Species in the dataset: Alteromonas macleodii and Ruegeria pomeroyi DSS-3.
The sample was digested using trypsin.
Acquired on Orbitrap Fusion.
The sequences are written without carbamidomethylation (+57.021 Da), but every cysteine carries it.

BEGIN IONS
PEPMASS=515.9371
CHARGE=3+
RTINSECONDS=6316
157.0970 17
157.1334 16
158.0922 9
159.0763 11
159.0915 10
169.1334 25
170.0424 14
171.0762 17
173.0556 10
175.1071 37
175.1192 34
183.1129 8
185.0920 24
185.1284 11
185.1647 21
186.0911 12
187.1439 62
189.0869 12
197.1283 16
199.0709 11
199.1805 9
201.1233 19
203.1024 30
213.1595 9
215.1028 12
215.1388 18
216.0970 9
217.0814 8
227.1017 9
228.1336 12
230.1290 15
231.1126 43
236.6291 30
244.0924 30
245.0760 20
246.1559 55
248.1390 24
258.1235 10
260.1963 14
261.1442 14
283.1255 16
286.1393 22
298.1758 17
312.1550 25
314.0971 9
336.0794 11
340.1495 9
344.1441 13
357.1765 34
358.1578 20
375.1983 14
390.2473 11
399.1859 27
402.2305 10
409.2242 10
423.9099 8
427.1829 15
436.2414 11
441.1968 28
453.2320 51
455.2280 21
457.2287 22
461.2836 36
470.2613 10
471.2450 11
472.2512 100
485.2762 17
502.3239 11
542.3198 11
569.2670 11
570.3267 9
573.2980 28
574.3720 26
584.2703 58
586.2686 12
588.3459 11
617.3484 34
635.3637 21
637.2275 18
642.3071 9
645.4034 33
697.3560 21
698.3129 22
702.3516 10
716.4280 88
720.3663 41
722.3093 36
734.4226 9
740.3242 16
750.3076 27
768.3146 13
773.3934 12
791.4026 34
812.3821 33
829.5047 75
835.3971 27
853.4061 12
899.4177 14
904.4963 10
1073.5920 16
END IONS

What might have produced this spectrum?
GDIINELAFTPEAR
Estimated confidence: 0.99
Could also be: none

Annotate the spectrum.
175.12 = y1, 246.16 = y2, 375.20 = y3, 472.25 = y4, 236.63 = y4^2, 573.30 = y5, 720.37 = y6, 791.40 = y7, 904.50 = y8, 173.06 = b2, 286.14 = b3, 642.31 = b6, 158.09 = y1-17, 455.23 = y4-17, 702.35 = y6-18, 773.39 = y7-18, 357.18 = int INE, 399.19 = int TPEA, 470.26 = int IINE

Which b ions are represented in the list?
b2, b3 and b6.

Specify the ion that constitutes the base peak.
m/z: 472.2512 | Ion: y4 | Description: the last 4 residues (PEAR), charge 1+

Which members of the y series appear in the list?
y1, y2, y3, y4, y5, y6, y7 and y8.

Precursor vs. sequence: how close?
Taking 515.9351 as the calculated m/z, the error equals +3.9 ppm.